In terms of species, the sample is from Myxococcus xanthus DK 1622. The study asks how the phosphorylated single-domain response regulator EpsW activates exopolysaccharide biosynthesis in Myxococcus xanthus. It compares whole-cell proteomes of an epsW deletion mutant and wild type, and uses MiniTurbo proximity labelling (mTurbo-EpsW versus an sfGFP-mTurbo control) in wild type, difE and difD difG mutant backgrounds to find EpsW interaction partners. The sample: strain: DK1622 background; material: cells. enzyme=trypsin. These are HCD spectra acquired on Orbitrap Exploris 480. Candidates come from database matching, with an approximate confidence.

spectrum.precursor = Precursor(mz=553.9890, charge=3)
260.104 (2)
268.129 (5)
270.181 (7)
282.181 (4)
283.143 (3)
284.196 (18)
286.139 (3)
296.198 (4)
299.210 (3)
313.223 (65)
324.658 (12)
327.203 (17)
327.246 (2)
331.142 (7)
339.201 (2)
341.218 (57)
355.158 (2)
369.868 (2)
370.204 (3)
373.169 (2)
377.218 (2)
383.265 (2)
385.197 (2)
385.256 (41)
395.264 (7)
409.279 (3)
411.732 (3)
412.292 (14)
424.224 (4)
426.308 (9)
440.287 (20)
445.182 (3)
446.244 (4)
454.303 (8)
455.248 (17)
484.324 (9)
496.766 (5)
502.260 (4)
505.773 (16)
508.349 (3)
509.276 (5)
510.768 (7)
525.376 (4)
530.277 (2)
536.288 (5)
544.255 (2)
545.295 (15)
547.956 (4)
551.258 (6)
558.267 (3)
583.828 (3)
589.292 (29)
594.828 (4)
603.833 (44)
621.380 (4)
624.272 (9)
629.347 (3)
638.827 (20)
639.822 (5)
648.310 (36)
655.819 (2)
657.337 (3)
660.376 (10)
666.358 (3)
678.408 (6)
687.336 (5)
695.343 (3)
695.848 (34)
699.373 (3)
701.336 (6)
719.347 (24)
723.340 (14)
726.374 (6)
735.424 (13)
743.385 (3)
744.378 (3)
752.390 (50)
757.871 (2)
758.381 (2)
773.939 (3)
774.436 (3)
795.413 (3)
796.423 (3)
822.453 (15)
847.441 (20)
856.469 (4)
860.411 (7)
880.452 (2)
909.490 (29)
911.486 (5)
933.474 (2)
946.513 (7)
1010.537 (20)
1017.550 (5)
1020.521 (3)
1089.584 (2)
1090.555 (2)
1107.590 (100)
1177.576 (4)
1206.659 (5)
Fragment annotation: 385.256 = y3, 484.324 = y4, 621.380 = y5, 678.408 = y6, 735.424 = y7, 822.453 = y8, 411.732 = y8++, 909.490 = y9, 455.248 = y9++, 1010.537 = y10, 505.773 = y10++, 1107.590 = y11, 1206.659 = y12, 603.833 = y12++, 660.376 = y13++, 773.939 = y16++, 341.218 = b4, 454.303 = b5, 446.244 = y9-H2O++, 496.766 = y10-H2O++, 1089.584 = y11-H2O, 1090.555 = y11-NH3, 545.295 = y11-H2O++, 594.828 = y12-H2O++, 629.347 = b14-H2O++, 313.223 = a4, 426.308 = a5, 268.129 = PTS-H2O internal, 284.196 = GIL internal, 286.139 = PTS internal, 373.169 = PTSS internal, 383.265 = GILV internal, 774.436 = y16++ iso1
Potential peptides:
#1 IGGILVPTSSGGHVPLR - 99%
Intensity explained: 52% | Cleavages seen: 12 of 16 | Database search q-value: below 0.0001 | Source protein: Heavy metal efflux pump, CzcA family (MXAN_7437, Q1CVN1) | Observed mass: 1658.945 Da | Residues whose order the peaks leave open: G2-I4, P15-R17
Likely co-fragmented peptide: GVLNVC(cam)AVKAPGFGDR, 3+, precursor 553.96. Ions: 270.181 = b3, 551.258 = y5, 648.310 = y6, 719.347 = y7, 847.441 = y8, 946.513 = y9, 1017.550 = y10, 1177.576 = y11